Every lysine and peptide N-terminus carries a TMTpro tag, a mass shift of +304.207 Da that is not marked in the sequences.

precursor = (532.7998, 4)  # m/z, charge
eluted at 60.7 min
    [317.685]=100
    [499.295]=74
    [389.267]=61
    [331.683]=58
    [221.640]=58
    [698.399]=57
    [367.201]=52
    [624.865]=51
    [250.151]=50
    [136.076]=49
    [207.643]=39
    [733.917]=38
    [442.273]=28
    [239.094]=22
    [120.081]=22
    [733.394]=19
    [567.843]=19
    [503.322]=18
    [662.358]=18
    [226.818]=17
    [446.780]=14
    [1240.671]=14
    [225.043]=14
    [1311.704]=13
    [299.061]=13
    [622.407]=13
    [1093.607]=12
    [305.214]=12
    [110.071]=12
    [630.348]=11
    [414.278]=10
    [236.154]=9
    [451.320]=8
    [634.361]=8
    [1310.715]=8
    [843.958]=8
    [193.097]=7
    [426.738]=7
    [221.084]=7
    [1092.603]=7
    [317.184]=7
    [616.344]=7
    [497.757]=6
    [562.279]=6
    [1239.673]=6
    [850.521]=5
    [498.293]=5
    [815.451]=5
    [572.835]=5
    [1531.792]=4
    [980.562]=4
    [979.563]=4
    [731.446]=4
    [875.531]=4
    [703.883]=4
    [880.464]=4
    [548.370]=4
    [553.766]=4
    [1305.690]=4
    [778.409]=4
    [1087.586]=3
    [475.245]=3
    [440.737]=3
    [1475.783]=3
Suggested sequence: HGYAFNELDLGKR
Estimated confidence: very high
Not ruled out: nothing close
Formula: C84[13C]14H152N22[15N]4O26
Precursor mass error: -1.0 ppm
Explained intensity: 66%
Fragment annotation: 499.295 is b2 | 389.267 is y4 2+ | 331.683 is b3 2+ | 221.640 is b1 2+ | 698.399 is y9 2+ | 367.201 is b4 2+ | 624.865 is y8 2+ | 250.151 is b2 2+ | 136.076 is Y immonium | 733.917 is y10 2+ | 442.273 is b1 | 120.081 is F immonium | 733.394 is b4 | 567.843 is y7 2+ | 503.322 is y6 2+ | 662.358 is b3 | 446.780 is y5 2+ | 305.214 is tag ion | 110.071 is H immonium | 414.278 is a1 | 634.361 is a3 | 843.958 is y12 2+ | 497.757 is b6 2+ | 562.279 is b7 2+ | 815.451 is y11 2+ | 875.531 is y5-NH3 | 880.464 is b5 | 553.766 is b7-NH3 2+ | 440.737 is b5 2+

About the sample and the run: The digest was prepared with trypsin. Note that the instrument was Orbitrap Fusion Lumos.